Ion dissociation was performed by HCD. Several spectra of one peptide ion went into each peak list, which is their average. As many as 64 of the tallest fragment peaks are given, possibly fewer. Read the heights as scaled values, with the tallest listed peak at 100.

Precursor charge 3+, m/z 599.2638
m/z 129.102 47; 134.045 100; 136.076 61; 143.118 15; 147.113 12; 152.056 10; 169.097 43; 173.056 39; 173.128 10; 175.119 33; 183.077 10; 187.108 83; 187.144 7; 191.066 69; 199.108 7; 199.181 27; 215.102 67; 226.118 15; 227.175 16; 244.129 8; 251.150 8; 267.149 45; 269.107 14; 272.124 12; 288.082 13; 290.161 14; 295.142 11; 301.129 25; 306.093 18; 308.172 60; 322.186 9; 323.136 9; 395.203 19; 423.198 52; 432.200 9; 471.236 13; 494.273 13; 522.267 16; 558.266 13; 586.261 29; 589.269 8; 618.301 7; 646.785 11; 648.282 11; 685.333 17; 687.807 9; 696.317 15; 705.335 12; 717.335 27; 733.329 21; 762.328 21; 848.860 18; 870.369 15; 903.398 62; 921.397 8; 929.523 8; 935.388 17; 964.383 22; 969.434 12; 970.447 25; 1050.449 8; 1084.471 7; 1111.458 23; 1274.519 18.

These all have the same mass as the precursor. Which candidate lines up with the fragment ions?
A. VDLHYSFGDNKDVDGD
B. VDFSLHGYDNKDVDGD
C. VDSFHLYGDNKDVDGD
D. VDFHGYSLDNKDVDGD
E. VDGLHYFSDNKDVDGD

Answer: E

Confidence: confident
Peak identities: 134.045 is y1+ | 136.076 is imm. Y | 173.056 is y2-H2O+ | 187.108 is a2+ | 191.066 is y2+ | 215.102 is b2+ | 244.129 is a3+ | 251.150 is int. LH | 272.124 is b3+ | 288.082 is y3-H2O+ | 301.129 is int. HY | 306.093 is y3+ | 308.172 is int. GLH | 423.198 is int. DGLH | 471.236 is int. GLHY | 494.273 is a5+ | 522.267 is b5+ | 648.282 is y6+ | 685.333 is b6+ | 687.807 is b12-NH3++ | 696.317 is b12++ | 762.328 is y7+ | 848.860 is y15++ | 964.383 is y9+ | 1111.458 is y10+ | 1274.519 is y11+